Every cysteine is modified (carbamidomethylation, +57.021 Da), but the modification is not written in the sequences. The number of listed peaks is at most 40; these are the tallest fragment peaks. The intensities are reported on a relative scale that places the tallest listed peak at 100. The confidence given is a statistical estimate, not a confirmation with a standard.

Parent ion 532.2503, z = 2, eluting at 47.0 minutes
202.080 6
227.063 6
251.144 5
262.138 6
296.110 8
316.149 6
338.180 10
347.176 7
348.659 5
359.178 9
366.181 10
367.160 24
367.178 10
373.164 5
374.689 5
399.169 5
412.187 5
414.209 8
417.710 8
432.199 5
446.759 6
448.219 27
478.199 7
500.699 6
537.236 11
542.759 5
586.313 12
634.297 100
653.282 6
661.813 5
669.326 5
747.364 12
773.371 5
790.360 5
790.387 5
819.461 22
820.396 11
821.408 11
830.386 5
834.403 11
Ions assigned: 227.063 = b(2)-17; 262.138 = y(2); 412.187 = b(4)-18; 448.219 = y(3); 634.297 = y(4); 820.396 = y(6)
Best match: ENSVWWDK (confidence 0.90)
Modifications: none; Elemental formula: C49H66N12O15; Error: +8.4 ppm; Cleavages seen: 4 of 7; Observed mass: 1062.486 Da; Residues whose order the peaks leave open: E1-N2, S3-V4, D7-K8

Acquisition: Organism(s): Flavobacterium johnsoniae. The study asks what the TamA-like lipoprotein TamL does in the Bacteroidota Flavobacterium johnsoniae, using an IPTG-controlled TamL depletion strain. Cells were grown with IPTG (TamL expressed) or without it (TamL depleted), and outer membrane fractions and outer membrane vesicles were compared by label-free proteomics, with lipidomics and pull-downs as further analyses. The sample: medium: CYE medium. Peptides were produced with trypsin as the protease. MS/MS acquired on timsTOF Pro.